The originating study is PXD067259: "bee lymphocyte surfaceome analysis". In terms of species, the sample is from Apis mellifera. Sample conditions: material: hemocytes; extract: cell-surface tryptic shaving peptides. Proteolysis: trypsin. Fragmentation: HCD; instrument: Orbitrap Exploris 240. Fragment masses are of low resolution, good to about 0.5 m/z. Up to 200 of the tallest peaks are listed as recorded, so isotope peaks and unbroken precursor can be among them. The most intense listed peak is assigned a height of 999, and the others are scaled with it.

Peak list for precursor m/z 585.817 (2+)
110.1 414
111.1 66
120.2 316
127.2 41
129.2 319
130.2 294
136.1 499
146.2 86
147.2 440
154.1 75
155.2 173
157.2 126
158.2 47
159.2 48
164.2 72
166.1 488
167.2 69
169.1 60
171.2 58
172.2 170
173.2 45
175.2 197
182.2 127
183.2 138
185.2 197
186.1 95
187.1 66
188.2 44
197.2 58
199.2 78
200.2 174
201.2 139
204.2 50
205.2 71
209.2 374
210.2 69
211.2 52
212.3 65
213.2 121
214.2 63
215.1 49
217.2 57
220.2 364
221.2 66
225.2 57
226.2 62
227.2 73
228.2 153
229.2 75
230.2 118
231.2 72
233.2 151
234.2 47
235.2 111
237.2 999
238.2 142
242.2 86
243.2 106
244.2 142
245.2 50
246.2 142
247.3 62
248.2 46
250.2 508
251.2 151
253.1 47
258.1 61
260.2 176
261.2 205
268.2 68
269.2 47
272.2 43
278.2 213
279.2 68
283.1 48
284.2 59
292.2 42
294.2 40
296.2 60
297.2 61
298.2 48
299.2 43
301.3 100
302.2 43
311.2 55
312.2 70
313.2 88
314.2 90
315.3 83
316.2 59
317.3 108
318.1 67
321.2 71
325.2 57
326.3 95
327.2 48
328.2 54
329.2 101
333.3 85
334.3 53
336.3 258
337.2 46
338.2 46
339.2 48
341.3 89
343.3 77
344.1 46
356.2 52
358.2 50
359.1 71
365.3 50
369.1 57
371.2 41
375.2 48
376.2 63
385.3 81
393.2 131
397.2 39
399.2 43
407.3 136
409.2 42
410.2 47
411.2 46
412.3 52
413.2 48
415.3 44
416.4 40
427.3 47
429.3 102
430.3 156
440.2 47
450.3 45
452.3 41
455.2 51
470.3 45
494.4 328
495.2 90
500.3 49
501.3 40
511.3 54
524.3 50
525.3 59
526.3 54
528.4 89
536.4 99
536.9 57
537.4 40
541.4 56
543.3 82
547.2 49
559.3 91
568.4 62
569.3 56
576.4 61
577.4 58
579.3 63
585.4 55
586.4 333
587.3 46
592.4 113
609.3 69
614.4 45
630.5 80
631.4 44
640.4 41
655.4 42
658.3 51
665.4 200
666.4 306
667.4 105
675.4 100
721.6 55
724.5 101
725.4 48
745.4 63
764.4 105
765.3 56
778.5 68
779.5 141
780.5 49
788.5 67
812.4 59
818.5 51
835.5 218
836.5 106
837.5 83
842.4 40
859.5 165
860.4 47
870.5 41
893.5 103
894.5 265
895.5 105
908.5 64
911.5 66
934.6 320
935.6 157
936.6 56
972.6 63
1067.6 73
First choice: VHVNEGQFLK (very high, 99%)
Modifications: none
Elemental formula: C53H83N15O15
Backbone bonds with an ion: 8 of 9
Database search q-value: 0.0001
Protein match: Hexamerin 110 (Hex110, A0A7M6UMR7)
Position in protein: 129-138
Assignments:
110.1  imm. H
120.2  imm. F
129.2  y1-H2O
147.2  y1
209.2  a2
237.2  b2
242.2  y2-H2O
243.2  y2-NH3
260.2  y2
336.3  b3
407.3  y3
450.3  b4
536.4  y9^2+
579.3  b5
592.4  y5
764.4  b7
765.3  b7 13C
818.5  y7-NH3
835.5  y7
836.5  y7 13C
893.5  b8-H2O
911.5  b8
934.6  y8
935.6  y8 13C